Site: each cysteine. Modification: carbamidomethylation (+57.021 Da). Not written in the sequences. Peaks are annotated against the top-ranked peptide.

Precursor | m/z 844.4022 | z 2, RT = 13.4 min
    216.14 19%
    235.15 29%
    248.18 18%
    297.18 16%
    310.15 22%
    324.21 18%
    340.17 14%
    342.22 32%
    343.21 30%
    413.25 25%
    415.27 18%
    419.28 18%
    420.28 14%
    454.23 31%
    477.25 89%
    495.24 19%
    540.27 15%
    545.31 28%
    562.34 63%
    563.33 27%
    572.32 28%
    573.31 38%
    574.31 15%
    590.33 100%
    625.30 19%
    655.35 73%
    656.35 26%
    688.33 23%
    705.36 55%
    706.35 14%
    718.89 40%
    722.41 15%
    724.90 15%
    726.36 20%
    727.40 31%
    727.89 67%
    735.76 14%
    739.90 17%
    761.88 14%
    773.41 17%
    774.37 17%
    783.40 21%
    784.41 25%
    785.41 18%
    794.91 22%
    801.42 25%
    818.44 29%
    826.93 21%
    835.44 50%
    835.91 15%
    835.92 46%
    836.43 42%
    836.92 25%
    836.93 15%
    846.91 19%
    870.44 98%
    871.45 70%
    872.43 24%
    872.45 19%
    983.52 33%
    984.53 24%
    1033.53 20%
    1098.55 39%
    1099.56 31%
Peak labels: 235.15 b2; 324.21 y3-H2O; 342.22 y3; 413.25 y4; 477.25 b4; 562.34 a5; 572.32 b5-H2O; 573.31 b5-NH3; 574.31 b5-NH3 M+1; 590.33 b5; 655.35 y7; 656.35 y7 M+1; 688.33 b6-NH3; 705.36 b6; 706.35 b6 M+1; 727.40 y14²⁺; 783.40 y8; 801.42 b7-NH3; 818.44 b7; 835.44 precursor-H2O²⁺; 870.44 y9; 871.45 y9 M+1; 983.52 y10; 984.53 y10 M+1; 1033.53 b9; 1098.55 y11; 1099.56 y11 M+1
First choice: FSQNIDLSQGNAASVH [confident, 99%]
Mods: none | Formula: C71H110N22O26 | Error: -3.7 ppm | Organism: Saccharomyces cerevisiae

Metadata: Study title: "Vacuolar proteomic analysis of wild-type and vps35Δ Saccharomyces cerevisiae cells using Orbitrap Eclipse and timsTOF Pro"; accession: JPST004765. The sample was obtained from Saccharomyces cerevisiae. The protein sample was treated with trypsin for digestion. Low-resolution MS/MS; allow 0.5 m/z on fragment masses.